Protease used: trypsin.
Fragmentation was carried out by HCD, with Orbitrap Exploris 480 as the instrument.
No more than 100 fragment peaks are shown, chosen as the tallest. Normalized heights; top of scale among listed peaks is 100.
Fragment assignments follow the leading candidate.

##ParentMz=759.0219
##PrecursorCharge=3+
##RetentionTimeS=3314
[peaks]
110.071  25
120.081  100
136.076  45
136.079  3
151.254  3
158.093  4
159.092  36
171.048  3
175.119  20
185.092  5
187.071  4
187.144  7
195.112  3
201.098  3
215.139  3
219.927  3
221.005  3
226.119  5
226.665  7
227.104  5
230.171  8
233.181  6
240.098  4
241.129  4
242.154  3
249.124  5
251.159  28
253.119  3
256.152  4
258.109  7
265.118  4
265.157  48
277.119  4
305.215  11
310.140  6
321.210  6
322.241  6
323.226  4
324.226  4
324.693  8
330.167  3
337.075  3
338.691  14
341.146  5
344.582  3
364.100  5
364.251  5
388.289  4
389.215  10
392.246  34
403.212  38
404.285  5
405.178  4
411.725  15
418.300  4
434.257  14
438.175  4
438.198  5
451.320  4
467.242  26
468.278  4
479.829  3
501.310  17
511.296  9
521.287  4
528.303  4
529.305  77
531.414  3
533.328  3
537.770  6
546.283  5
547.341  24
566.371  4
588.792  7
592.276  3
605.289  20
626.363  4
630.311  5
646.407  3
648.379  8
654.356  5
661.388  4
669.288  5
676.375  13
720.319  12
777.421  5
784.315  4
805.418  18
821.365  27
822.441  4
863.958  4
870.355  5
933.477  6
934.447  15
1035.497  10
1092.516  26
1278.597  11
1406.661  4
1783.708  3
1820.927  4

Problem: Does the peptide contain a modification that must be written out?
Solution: Yes, it has a TMTpro tag on the N-terminus, methylthio (MMTS) blocking on C12 and oxidation on M15.

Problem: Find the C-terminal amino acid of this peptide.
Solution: Arginine, symbol R.

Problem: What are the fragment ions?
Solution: 175.119 = y1 +R, 669.288 = y5, 784.315 = y6 +D, 392.246 = b1 +[TMTpro]-S, 529.305 = b2 +H, 265.157 = b2++, 676.375 = b3 +F, 338.691 = b3++, 805.418 = b4 +E, 403.212 = b4++, 933.477 = b5 +Q, 467.242 = b5++, 588.792 = b7++ +WG, 158.093 = y1-NH3, 605.289 = y5-CH4SO, 720.319 = y6-CH4SO, 821.365 = y7-CH4SO, 934.447 = y8-CH4SO, 1035.497 = y9-CH4SO, 1092.516 = y10-CH4SO, 1278.597 = y11-CH4SO, 1406.661 = y12-CH4SO, 511.296 = b2-H2O, 256.152 = b2-H2O++, 630.311 = b8-H2O++, 364.251 = a1, 501.310 = a2, 648.379 = a3, 777.421 = a4, 187.144 = int. TL-CO, 215.139 = int. TL, 240.098 = int. EQ-H2O, 249.124 = int. FE-CO, 258.109 = int. EQ, 277.119 = int. FE, 330.167 = int. LTD, 364.100 = int. DC[Methylthio]V, 405.178 = int. FEQ, 110.071 = immonium H, 120.081 = immonium F, 159.092 = immonium W, 305.215 = cleaved tag

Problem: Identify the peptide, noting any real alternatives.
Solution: [TMTpro]-SHFEQWGTLTDC[Methylthio]VVM[Oxidation]R, 0.99

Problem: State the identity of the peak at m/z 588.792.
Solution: For m/z 588.792, the assignment is b7++: the first 7 residues (SHFEQWG), charge 2+.

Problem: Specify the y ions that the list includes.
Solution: y1, y5 and y6.